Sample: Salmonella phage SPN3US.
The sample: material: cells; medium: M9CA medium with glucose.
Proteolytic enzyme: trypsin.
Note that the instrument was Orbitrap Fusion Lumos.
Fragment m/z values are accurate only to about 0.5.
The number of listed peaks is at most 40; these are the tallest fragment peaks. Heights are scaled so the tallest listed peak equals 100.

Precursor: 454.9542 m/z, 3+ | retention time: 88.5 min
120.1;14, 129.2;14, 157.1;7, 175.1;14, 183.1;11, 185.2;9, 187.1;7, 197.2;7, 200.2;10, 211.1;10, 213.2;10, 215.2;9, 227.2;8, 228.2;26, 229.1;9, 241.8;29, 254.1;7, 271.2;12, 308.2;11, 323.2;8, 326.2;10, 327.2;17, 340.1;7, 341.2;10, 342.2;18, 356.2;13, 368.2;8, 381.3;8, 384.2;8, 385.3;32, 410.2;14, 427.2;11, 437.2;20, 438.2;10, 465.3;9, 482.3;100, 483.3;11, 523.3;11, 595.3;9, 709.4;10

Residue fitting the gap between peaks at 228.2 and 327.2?
The interval measures 99.0 and matches valine (V), residue mass 99.1.

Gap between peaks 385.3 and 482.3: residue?
Taking the difference yields 97.0, in agreement with proline (P), residue mass 97.1.

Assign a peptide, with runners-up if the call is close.
1. LNVLTLNLPPLR (0.99)

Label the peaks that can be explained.
175.1,y(1)
385.3,y(3)
482.3,y(4)
241.8,y(4)++
709.4,y(6)
228.2,b(2)
327.2,b(3)
157.1,y(1)-H2O
368.2,y(3)-NH3
465.3,y(4)-NH3
211.1,b(2)-NH3
200.2,a(2)
271.2,y(2)-NH3 or b(5)++
595.3,y(5) or b(11)++
483.3,y(4) 13C

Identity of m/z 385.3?
Ion y(3) is the peak at m/z 385.3: the last 3 residues (PLR), charge 1+.